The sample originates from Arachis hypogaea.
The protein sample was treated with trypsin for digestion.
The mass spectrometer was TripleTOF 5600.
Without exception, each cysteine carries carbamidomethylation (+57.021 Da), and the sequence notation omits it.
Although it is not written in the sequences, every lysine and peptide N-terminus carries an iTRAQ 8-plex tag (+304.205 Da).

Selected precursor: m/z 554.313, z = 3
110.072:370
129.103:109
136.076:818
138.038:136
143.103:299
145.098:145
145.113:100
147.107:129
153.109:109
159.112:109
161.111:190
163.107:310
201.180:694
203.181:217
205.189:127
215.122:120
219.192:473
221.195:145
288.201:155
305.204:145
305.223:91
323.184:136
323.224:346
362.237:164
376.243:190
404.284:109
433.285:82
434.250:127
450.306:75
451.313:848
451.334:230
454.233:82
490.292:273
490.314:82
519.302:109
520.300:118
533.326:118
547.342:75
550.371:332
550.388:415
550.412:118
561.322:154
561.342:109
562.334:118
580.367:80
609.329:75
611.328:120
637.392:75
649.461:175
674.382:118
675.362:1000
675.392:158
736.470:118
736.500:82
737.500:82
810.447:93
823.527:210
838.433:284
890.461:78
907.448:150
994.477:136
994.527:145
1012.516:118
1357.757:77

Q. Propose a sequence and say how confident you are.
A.
#1 AGGANYSSVVK (confidence 0.99)

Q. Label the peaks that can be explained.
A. y1 = 451.313, y2 = 550.388, y3 = 649.461, y4 = 736.500, y5 = 823.527, b1 = 376.243, b2 = 433.285, b3 = 490.292, b4 = 561.322, b5 = 675.362, b6 = 838.433, b8 = 1012.516, b7-H2O = 907.448, b8-H2O = 994.477, a6 = 810.447, immonium Y = 136.076, b4 13C = 562.334

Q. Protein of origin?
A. Perchloric acid soluble translation inhibitor protein (Ahy_A07g031297, B4UWE2), residues 128 to 138 (not unique: other genes encoding it, 1).

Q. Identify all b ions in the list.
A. b1, b2, b3, b4, b5, b6 and b8.